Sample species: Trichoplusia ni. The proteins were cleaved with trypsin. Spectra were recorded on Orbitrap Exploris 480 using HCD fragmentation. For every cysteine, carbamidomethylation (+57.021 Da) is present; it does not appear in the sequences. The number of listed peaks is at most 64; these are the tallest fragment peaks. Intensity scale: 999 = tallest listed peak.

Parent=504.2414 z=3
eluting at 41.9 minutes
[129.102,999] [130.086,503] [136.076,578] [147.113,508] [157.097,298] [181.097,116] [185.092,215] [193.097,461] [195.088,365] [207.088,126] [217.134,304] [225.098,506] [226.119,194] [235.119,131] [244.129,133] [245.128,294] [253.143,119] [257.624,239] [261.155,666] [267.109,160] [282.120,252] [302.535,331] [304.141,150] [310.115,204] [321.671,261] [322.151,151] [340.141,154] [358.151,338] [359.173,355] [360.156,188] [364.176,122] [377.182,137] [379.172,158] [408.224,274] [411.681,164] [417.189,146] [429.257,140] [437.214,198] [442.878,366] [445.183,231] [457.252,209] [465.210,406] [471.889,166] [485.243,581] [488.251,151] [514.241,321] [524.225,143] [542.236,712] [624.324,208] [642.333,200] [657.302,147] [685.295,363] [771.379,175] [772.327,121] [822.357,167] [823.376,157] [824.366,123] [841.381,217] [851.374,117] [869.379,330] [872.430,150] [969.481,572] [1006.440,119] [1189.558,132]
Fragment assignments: y(1) (147.113) | y(2) (261.155) | y(3) (408.224) | y(4)++ (253.143) | y(5) (642.333) | y(5)++ (321.671) | y(6) (771.379) | y(7) (872.430) | y(8) (969.481) | y(8)++ (485.243) | y(10) (1189.558) | y(11)+++ (442.878) | y(12)+++ (471.889) | b(2) (185.092) | b(3) (322.151) | b(4) (379.172) | b(5) (542.236) | b(8) (869.379) | b(9) (1006.440) | y(1)-H2O (129.102) | y(1)-NH3 (130.086) | y(2)-NH3 (244.129) | y(4)-NH3 (488.251) | b(3)-H2O (304.141) | b(5)-H2O (524.225) | b(8)-H2O (851.374) | a(2) (157.097) | a(5) (514.241) | a(8) (841.381) | internal HG (195.088) | internal SH-H2O (207.088) | internal PF-CO (217.134) | internal SH (225.098) | internal HP (235.119) | internal PF (245.128) | internal EH (267.109) | internal SHG (282.120) | internal HGY (358.151) | internal PFN (359.173) | internal SHGY (445.183) | internal PTEH (465.210) | imm. Y (136.076)
Assignment: PSHGYPTEHPFNK [high]
Theoretical neutral mass: 1509.7001 Da; Precursor mass error: +1.5 ppm; Explained intensity: 75%; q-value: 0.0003; Protein match: Set1/Ash2 histone methyltransferase complex subunit ASH2 isoform X1 (LOC113500636, A0A7E5W9X6); Location: 271-283; Organism: Trichoplusia ni; Observed mass: 1509.702 Da; Specificity: one end was not made by the enzyme